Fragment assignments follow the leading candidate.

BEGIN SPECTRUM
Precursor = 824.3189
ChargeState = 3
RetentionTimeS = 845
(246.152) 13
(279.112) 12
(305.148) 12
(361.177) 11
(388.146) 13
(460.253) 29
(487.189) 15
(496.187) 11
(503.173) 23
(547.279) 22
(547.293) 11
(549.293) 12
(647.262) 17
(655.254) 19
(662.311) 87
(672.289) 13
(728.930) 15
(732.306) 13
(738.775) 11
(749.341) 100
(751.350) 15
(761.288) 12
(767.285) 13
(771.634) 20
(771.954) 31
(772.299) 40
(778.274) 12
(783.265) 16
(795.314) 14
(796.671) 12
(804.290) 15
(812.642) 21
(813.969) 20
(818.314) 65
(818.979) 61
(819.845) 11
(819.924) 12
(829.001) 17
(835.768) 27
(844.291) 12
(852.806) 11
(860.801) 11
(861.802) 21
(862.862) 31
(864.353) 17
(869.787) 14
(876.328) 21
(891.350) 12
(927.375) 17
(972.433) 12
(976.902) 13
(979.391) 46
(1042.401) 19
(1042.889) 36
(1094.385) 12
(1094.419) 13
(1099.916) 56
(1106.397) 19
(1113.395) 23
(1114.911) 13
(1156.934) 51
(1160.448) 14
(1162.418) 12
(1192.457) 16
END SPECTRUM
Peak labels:
mz,ion
246.15,y2
361.18,y3
460.25,y4
547.28,y5
662.31,y6
749.34,y7
864.35,y8
979.39,y9
1094.42,y10
655.25,y12++
862.86,y16++
927.38,y17++
1042.40,y19++
1099.92,y20++
1156.93,y21++
1192.46,y22++
388.15,b4
503.17,b5
1162.42,b11
804.29,b15++
861.80,b16++
1113.40,b21++
732.31,y7-NH3
852.81,b16-H2O++
818.31,parent-H2O+++
Ranked matches:
1) SANDDDESRGDTNDDDSN(deam)SVDAR [98%]
Modified residues: deamidation on N18; Residues the ladder does not order: S8-D11, T12-N13, A22-R23

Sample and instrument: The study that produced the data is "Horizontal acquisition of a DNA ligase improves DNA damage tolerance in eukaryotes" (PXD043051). The sample originates from Adineta vaga. Digestion of the proteins employed trypsin. Mass spectrometer: timsTOF Pro.